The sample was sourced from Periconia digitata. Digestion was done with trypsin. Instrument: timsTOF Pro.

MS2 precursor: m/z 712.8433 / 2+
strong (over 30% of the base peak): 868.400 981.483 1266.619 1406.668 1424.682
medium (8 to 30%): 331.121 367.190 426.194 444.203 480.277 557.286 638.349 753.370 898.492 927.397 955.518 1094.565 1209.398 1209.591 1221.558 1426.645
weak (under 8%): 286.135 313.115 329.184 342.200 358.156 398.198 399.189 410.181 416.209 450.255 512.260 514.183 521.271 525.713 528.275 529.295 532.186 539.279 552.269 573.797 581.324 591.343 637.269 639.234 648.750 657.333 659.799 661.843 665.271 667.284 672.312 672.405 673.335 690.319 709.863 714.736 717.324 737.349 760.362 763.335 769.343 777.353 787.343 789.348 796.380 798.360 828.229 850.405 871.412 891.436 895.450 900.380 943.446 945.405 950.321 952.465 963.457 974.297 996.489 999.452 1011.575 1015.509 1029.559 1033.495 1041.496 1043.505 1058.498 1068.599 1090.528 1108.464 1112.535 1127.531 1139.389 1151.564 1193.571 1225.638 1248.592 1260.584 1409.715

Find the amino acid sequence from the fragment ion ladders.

The 2+ precursor ion, m/z 712.8433, has neutral mass 1423.672 Da.

y series, C-terminal residue first, counted from water plus a proton (19.018):
y? 367.190: +348.172 = a gap that this step does not resolve
y? 480.277: +113.087 = L/I
y? 581.324: +101.047 = T
y? 638.349: +57.025 = G
y? 753.370: +115.021 = D
y? 868.400: +115.030 = D
y? 981.483: +113.083 = L/I
y? 1094.565: +113.082 = L/I
y? 1209.591: +115.026 = D
y? 1266.619: +57.028 = G
Difference between MH+ and the last y ion: 158.06 = possibly A + S, or G + T

b-ion series, N-terminus onward, starting at 1.007 (a proton):
b? 331.121: +330.114 = a gap that this step does not resolve
b? 444.203: +113.082 = L/I
b? 557.286: +113.083 = L/I
b? 672.312: +115.026 = D
b? 787.343: +115.031 = D
b? 945.405: +158.062 = possibly A + S, or G + T
b? 1058.498: +113.093 = L/I
b? 1221.558: +163.060 = Y
Beyond the last b ion, up to the whole peptide (MH+, less water): 185.11 = possibly G + K

These singly charged ions give only part of the sequence: [158.06 Da]GDLLDDGTLY[185.11 Da]. Mass does not tell L from I, so L stands for either.

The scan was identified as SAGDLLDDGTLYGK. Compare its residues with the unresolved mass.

158.06 Da is SA, whose residues add up to 158.069.
185.11 Da is GK, whose residues add up to 185.116.
Calculated mass 1423.683 Da; observed 1423.672 Da.

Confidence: firm
Marked peaks:
mz,ion
367.190,y3
480.277,y4
581.324,y5
638.349,y6
753.370,y7
868.400,y8
981.483,y9
1094.565,y10
1209.591,y11
1266.619,y12
331.121,b4
444.203,b5
557.286,b6
672.312,b7
787.343,b8
945.405,b10
1058.498,b11
1221.558,b12
963.457,y9-H2O
1248.592,y12-H2O
313.115,b4-H2O
426.194,b5-H2O
539.279,b6-H2O
769.343,b8-H2O
927.397,b10-H2O
1260.584,b13-H2O
416.209,a5
529.295,a6
1424.682,precursor
286.135,internal GDL
342.200,internal DLL